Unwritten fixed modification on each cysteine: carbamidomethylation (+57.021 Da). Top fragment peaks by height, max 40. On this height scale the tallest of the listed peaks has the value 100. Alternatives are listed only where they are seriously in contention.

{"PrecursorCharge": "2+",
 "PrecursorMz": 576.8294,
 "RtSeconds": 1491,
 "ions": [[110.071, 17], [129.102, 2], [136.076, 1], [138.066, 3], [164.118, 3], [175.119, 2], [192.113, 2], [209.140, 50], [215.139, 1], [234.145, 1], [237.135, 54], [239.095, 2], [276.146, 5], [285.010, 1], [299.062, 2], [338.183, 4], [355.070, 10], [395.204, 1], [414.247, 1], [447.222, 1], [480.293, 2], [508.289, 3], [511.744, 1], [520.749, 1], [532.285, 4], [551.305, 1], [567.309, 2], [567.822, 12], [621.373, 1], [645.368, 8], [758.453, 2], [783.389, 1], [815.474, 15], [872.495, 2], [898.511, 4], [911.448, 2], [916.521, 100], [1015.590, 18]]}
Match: HVTGIITQGAR - 0.99
PTMs: none; Monoisotopic mass: 1151.6411 Da; Error: +2.7 ppm; Cleavages seen: 7 of 10; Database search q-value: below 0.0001; Measured neutral mass: 1151.644 Da; Residues the ladder does not order: T7-A10
Explained peaks: 110.07 H immonium | 175.12 y1 | 209.14 a2 | 215.14 internal-IT | 237.14 b2 | 338.18 b3 | 395.20 b4 | 480.29 a5 | 508.29 b5 | 532.29 y5 | 567.82 parent-H2O(2+) | 621.37 b6 | 645.37 y6 | 758.45 y7 | 815.47 y8 | 898.51 y9-H2O | 916.52 y9 | 1015.59 y10

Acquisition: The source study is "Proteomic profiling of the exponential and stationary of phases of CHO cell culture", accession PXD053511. Sample organism: Cricetulus griseus. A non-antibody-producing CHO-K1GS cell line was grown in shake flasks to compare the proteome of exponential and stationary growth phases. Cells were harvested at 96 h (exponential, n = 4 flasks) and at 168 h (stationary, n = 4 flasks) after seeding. Experimental condition: strain: CHO-K1GS (non-antibody producing); material: cell pellet; medium: CD FortiCHO with 4 mM L-glutamine; treatment: cycloheximide before harvest; dose: 100 µg/ml for 5 min; time: 96 h (exponential phase). Digest: trypsin. Setup: Orbitrap Eclipse, HCD.